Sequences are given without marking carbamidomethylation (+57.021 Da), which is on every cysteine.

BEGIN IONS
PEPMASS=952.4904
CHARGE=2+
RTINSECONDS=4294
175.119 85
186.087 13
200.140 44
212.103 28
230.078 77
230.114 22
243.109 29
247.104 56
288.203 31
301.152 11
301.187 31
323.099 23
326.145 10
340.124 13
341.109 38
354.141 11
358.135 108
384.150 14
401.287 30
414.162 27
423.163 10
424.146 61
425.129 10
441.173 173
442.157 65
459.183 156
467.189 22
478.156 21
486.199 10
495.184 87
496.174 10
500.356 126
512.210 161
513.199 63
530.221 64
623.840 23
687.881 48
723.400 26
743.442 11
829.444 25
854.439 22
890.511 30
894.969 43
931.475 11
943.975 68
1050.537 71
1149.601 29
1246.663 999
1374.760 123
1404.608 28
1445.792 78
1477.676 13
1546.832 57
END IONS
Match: DNQTAKPVCFQDVILR
Confidence: 0.99
Could also be: none close
Elemental formula: C82H134N24O26S; Calculated mass: 1902.9622 Da; Mass error: +2.1 ppm; Matched intensity: 88%; Cleavages seen: 14 of 15; Source protein: Glycine--tRNA ligase alpha subunit (glyQ, A1AZF6); Taxon: Paracoccus denitrificans; Residues whose order the peaks leave open: Q11-D12
Explained peaks:
mz,ion
175.12,y1+
288.20,y2+
401.29,y3+
500.36,y4+
743.44,y6+
890.51,y7+
1050.54,y8+
1149.60,y9+
1246.66,y10+
623.84,y10++
1374.76,y11+
687.88,y11++
1445.79,y12+
723.40,y12++
1546.83,y13+
894.97,y15++
230.08,b2+
358.14,b3+
459.18,b4+
530.22,b5+
854.44,b8+
1404.61,b12+
829.44,y14-NH3++
340.12,b3-H2O+
341.11,b3-NH3+
441.17,b4-H2O+
442.16,b4-NH3+
512.21,b5-H2O+
513.20,b5-NH3+
943.98,parent-NH3++
200.14,internal-AK
212.10,internal-QT-H2O
230.11,internal-QT
243.11,internal-NQ
301.15,internal-QTA
301.19,internal-TAK

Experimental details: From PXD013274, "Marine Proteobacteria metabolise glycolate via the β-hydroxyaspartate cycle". Taxon: Paracoccus denitrificans PD1222. Sample conditions: strain: PD1222; material: cells; time: mid-exponential phase; extract: SDS lysate, tryptic peptides (SP3). Digestion protease: trypsin. Instrument: Q Exactive.